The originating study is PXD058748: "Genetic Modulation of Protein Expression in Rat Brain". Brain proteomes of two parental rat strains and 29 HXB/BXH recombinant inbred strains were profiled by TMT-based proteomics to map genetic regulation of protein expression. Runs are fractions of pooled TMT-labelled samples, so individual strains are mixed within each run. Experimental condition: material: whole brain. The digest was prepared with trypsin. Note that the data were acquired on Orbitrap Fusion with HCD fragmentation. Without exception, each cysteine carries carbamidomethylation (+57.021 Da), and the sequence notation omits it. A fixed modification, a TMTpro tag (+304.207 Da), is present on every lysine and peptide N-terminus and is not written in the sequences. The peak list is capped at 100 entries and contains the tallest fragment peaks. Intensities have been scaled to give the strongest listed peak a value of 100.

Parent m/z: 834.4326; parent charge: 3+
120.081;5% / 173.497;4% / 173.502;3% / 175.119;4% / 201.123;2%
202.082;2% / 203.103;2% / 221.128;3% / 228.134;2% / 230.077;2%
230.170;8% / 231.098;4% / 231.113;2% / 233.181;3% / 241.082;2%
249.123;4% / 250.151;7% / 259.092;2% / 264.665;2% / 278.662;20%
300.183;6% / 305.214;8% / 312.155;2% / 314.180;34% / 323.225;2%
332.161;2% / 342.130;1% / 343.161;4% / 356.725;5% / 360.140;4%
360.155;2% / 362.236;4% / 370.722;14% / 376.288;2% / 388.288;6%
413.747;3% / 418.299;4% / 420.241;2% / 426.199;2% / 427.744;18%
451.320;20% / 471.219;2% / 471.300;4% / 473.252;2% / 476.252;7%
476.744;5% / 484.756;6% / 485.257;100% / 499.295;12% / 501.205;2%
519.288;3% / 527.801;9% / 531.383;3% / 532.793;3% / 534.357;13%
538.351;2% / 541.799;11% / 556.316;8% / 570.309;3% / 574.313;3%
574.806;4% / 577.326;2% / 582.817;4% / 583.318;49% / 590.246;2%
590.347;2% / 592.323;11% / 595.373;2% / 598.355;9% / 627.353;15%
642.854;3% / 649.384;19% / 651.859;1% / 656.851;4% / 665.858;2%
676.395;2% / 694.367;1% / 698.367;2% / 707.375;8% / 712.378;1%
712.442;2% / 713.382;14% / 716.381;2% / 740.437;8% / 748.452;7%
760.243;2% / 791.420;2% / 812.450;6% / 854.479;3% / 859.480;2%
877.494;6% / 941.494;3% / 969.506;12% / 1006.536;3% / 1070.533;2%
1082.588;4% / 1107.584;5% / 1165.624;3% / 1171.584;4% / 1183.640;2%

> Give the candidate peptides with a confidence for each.
1. GHGALNDLTFTEEVDM[Oxidation]K [99%]

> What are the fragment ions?
imm(F) 120.081
internal ND-CO 202.082
internal TE-CO 203.103
internal TF-CO 221.128
internal LN 228.134
internal ND 230.077
internal TE 231.098
internal TF-H2O 231.113
internal EE-H2O 241.082
internal TF 249.123
b2++ 250.151
internal EE 259.092
b3++ 278.662
intact tag 305.214
b4++ 314.180
internal TEE-H2O 342.130
internal LND 343.161
internal TEE 360.140
b1+ 362.236
b5++ 370.722
b6++ 427.744
y1+ 451.320
a2+ 471.300
b7-H2O++ 476.252
b7-NH3++ 476.744
b7++ 485.257
b2+ 499.295
b8-H2O++ 532.793
y2-CH4SO+ 534.357
b8++ 541.799
b3+ 556.316
b9-H2O++ 583.318
b9++ 592.323
y2+ 598.355
b4+ 627.353
y3-CH4SO+ 649.384
b10-H2O++ 656.851
b10++ 665.858
b11-H2O++ 707.375
a5+ 712.442
y3+ 713.382
b11++ 716.381
b5+ 740.437
y4-CH4SO+ 748.452
y4+ 812.450
b6+ 854.479
y5-CH4SO+ 877.494
y5+ 941.494
b7+ 969.506
y6-CH4SO+ 1006.536
y6+ 1070.533
b8+ 1082.588
y7-CH4SO+ 1107.584
b9-H2O+ 1165.624
y7+ 1171.584
b9+ 1183.640

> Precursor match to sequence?
The calculated m/z equals 834.4328; accordingly, the error equals -0.2 ppm.

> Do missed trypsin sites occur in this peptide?
No missed cleavages.

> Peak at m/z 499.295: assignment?
m/z 499.295 = b2+; the first 2 residues (GH), charge 1+.

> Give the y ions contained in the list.
y1, y2, y3, y4, y5, y6 and y7.